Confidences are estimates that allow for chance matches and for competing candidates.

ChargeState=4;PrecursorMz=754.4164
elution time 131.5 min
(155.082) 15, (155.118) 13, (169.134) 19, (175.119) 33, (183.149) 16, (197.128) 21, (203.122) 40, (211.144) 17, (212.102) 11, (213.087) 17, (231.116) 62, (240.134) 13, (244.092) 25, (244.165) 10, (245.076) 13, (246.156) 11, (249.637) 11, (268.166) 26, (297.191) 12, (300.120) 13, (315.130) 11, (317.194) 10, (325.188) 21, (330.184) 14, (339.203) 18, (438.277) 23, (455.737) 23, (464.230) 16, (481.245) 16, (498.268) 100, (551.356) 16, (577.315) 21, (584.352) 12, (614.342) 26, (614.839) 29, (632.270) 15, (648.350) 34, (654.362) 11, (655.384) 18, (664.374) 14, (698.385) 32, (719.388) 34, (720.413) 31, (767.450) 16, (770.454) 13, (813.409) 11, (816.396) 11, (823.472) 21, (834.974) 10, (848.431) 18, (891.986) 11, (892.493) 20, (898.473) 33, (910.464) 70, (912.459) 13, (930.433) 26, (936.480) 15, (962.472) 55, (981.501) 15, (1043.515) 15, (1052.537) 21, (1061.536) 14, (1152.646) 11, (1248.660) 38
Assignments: 175.119: y1 +R | 498.268: y4 +PPE | 249.637: y4²⁺ | 698.385: y6 +SI | 813.409: y7 +D | 910.464: y8 +P | 455.737: y8²⁺ | 981.501: y9 +A | 1052.537: y10 +A | 1248.660: y12 +PV | 231.116: b2 +VM | 330.184: b3 +V | 654.362: b7 | 767.450: b8 +I | 1152.646: b12 | 481.245: y4-NH3 | 203.122: a2 | 212.102: int(PGG) | 240.134: int(AAP) | 268.166: int(PVA) | 300.120: int(PDS) | 325.188: int(PGGL) | 339.203: int(QPL) | 551.356: int(PGGLII)
Peptide: VMVPGGLIISGQPLVGFTPVAAPDSIPPER
Assignment confidence: 90%
PTMs: none
Formula: C138H224N34O39S
Calculated mass: 3013.6311 Da
Share of listed intensity explained: 46%
Cleavages seen: 13 of 29
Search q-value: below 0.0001
Taxon: Ruegeria pomeroyi
Precursor neutral mass: 3013.636 Da

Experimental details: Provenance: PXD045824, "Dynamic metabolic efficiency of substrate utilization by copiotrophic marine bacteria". The study's record names Alteromonas macleodii and Ruegeria pomeroyi DSS-3. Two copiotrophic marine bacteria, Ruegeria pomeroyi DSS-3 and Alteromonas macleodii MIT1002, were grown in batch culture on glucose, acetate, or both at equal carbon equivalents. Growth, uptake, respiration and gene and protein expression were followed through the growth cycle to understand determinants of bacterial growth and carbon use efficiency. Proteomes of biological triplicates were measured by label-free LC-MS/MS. Sample conditions: strain: DSS-3; material: cells; medium: acetate. Proteins were cut into peptides with trypsin. Data were collected on Orbitrap Fusion.